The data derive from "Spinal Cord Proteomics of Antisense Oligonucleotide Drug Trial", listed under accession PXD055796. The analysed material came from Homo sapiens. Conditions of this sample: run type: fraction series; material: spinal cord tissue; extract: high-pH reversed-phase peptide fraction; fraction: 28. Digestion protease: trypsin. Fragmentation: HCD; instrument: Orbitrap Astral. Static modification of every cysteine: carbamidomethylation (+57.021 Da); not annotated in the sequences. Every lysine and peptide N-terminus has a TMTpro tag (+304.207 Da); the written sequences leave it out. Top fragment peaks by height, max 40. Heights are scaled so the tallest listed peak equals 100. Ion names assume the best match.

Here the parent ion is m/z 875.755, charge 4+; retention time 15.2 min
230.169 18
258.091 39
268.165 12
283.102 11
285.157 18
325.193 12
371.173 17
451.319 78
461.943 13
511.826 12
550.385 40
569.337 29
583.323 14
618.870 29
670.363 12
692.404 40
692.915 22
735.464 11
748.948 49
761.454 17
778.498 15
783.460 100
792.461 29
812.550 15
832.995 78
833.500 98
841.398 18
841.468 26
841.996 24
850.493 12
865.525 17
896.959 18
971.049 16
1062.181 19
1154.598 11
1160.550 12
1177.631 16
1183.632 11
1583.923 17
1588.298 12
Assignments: 258.091 int PC | 371.173 int PCI | 451.319 y1 | 511.826 b4^2 | 550.385 y2 | 569.337 b5^2 | 618.870 b6^2 | 692.404 b7^2 | 748.948 b8^2 | 778.498 y4 | 783.460 b9-H2O^2 | 792.461 b9^2 | 832.995 b10-H2O^2 | 833.500 b10-H2O^2+i | 841.996 b10^2 | 865.525 y5 | 1583.923 b9
Best candidate: GIKDDVFLSVPCILGQNGISDLVK
Confidence in the match: 90%
Could also be: none
Explained intensity: 67%
Bonds covered: 11 of 23
Precursor neutral mass: 3498.991 Da
Termini: one end was not made by the enzyme
Stretches of unproven order: G1-D4, P11-I19, D21-L22